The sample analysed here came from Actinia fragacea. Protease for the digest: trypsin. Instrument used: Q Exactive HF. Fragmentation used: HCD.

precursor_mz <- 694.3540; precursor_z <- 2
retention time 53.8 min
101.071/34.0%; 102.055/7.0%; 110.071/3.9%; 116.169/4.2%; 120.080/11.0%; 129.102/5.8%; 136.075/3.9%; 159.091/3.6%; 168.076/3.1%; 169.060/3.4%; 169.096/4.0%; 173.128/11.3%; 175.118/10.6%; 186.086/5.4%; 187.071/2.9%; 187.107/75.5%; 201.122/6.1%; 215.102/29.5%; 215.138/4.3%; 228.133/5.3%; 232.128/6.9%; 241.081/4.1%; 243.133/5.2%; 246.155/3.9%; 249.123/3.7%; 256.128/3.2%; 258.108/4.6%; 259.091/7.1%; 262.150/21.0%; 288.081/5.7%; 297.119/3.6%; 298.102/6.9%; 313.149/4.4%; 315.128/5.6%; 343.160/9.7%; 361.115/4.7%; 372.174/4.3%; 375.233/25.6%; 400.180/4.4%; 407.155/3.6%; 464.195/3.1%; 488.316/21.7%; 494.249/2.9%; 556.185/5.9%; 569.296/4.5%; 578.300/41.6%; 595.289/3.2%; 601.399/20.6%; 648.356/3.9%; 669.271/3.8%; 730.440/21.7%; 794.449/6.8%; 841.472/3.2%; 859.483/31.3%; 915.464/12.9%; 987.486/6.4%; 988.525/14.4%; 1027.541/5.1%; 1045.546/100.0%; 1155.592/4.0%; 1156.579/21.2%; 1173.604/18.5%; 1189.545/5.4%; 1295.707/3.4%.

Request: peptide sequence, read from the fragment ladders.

Precursor: m/z 694.3540; charge: 2+; neutral mass: 1386.693 Da.

y ladder, starting at 19.018 for water plus a proton, read from the C-terminus:
y1 175.118: +156.100 = R
y2 262.150: +87.032 = S
y3 375.233: +113.083 = L/I
y4 488.316: +113.083 = L/I
y5 601.399: +113.083 = L/I
y6 730.440: +129.041 = E
y7 859.483: +129.043 = E
y8 988.525: +129.042 = E
y9 1045.546: +57.021 = G
y10 1173.604: +128.058 = Q
What remains between the final y ion and the whole peptide (MH+)? 214.10 = possibly D + V (order not shown)

In the b series, reading runs from the N-terminus and begins at a proton (1.007):
b2 215.102: +214.095 = possibly D + V (order not shown)
b3 343.160: +128.058 = Q
b4 400.180: +57.020 = G

Putting the steps together: <gap 214.095>QGEEELLLSR. This is not a full sequence. Each L may be isoleucine.

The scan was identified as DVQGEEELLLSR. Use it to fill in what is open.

DV accounts for the 214.095 gap (calc. 214.095).
Calculated mass 1386.699 Da; observed 1386.693 Da.

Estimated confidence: 99%
Assigned peaks: 101.071 -> immonium Q, 102.055 -> immonium E, 169.060 -> internal-GE-H2O, 173.128 -> internal-LS-CO, 175.118 -> y1, 186.086 -> internal-QG, 187.071 -> internal-GE, 187.107 -> a2, 201.122 -> internal-LS, 215.102 -> b2, 215.138 -> internal-EL-CO, 228.133 -> internal-VQ, 241.081 -> internal-EE-H2O, 243.133 -> internal-EL, 259.091 -> internal-EE, 262.150 -> y2, 297.119 -> internal-QGE-H2O, 315.128 -> internal-QGE, 343.160 -> b3, 372.174 -> internal-EEL, 375.233 -> y3, 400.180 -> b4, 488.316 -> y4, 578.300 -> y10-H2O^2, 601.399 -> y5, 730.440 -> y6, 841.472 -> y7-H2O, 859.483 -> y7, 988.525 -> y8, 1027.541 -> y9-H2O, 1045.546 -> y9, 1155.592 -> y10-H2O, 1156.579 -> y10-NH3, 1173.604 -> y10